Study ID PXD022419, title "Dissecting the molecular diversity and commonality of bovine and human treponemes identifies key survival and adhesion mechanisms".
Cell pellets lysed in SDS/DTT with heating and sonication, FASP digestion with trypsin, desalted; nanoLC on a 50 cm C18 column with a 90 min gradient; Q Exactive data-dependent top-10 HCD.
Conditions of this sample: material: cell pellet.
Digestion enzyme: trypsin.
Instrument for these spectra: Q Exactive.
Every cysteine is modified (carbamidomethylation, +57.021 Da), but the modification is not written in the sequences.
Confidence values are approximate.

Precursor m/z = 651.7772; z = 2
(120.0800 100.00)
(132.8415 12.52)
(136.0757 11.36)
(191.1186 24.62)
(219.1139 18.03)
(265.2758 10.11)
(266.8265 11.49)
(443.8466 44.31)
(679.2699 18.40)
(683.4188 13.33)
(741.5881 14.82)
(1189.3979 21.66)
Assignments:
679.2699: y6
219.1139: b2 +FA
191.1186: a2
120.0800: imm F
136.0757: imm Y
Top hit: FAGYNAGGECEK
Estimated probability: 60%
Precursor neutral mass: 1301.540 Da